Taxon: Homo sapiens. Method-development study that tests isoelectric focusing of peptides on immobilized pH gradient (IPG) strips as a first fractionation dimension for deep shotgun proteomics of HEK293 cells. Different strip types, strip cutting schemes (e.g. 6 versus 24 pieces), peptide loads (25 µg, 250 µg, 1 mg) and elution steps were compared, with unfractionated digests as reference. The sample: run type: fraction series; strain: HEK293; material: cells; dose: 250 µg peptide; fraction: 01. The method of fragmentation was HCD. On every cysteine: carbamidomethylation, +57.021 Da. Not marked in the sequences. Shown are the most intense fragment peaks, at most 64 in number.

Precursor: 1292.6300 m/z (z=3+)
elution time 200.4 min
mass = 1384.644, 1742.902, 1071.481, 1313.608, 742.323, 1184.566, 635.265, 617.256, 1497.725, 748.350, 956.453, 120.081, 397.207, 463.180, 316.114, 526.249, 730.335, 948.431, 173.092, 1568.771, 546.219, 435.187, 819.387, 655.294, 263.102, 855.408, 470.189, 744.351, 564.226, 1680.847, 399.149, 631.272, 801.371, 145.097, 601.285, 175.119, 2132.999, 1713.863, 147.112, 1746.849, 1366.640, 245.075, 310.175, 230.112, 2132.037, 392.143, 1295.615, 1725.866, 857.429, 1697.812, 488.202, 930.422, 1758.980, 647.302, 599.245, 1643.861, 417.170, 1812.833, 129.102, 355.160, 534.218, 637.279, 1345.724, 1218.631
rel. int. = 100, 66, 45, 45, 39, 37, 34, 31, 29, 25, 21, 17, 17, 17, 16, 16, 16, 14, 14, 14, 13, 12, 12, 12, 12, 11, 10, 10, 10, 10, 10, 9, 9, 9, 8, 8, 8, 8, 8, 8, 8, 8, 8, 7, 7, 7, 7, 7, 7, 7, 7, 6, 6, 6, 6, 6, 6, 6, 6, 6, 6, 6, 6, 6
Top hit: YEILNSPDRACRLAKAAFDDAIAELDTLSEESYK via the M+1 peak [85%]
Modifications: only the fixed ones | Explained intensity: 46% | Bonds covered: 14 of 33 | From protein: 14-3-3 protein epsilon (YWHAE, P62258) | Residues: 182-215 | Residues whose order the peaks leave open: Y1-D20
Assignments:
147.112: y1
310.175: y2
397.207: y3
526.249: y4
655.294: y5
742.323: y6
855.408: y7
956.453: y8
1071.481: y9
1184.566: y10
1313.608: y11
1384.644: y12
1497.725: y13
1568.771: y14
129.102: y1-H2O
637.279: y5-H2O
1366.640: y12-H2O
263.102: FD internal
120.081: Imm-F